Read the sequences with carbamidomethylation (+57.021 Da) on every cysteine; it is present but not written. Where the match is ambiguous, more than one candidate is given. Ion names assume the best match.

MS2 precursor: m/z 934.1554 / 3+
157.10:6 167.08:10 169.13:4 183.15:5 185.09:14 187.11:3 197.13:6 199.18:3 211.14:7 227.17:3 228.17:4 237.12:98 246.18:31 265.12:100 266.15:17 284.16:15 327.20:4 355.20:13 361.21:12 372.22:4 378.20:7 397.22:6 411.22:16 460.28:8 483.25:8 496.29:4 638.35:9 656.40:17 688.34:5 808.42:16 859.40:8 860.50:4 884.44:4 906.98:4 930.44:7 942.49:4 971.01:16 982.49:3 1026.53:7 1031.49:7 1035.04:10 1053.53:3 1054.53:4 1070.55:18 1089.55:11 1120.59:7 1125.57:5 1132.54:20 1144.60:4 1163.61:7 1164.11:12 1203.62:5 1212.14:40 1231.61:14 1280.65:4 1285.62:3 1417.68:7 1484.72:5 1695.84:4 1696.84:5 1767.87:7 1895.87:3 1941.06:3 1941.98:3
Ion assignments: y2 246.18 | y3 361.21 | y4 460.28 | y6 656.40 | y8 860.50 | y17^2+ 906.98 | y18^2+ 942.49 | y20^2+ 1035.04 | y21^2+ 1070.55 | y23^2+ 1163.61 | y24^2+ 1212.14 | y24^3+ 808.42 | b2 265.12 | b3 378.20 | y2-H2O 228.17 | y20-NH3^2+ 1026.53 | y24-NH3^2+ 1203.62 | b15-NH3 1484.72 | a2 237.12 | int PS-CO 157.10 | int PS-H2O 167.08 | int PV-CO 169.13 | int IP-CO 183.15 | int PS 185.09 | int SV 187.11 | int PV 197.13 | int IP 211.14 | int PSV-H2O 266.15 | int PSV 284.16 | int PSVA 355.20 | int PVVD 411.22 | int PSVAQ 483.25 | y23^2+ isotope 1164.11
Peptide candidates:
1. TYIPSVAQGAEEALARGPEGFPVVDVK (90%)
Mass error: +0.0 ppm
Intensity explained: 73%
Backbone bonds with an ion: 12 of 26
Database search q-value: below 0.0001
Protein: Elongation factor G (SPO3533, Q5LMN0)
Precursor neutral mass: 2799.444 Da
Order taken from the database: T1-Y2, S5-V6, Q8-G9, E11-E19, G20-F21, P22-V23, V26-K27

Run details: Organisms in this study: Alteromonas macleodii and Ruegeria pomeroyi DSS-3. Digested with trypsin. The mass spectrometer used for acquisition was Orbitrap Fusion.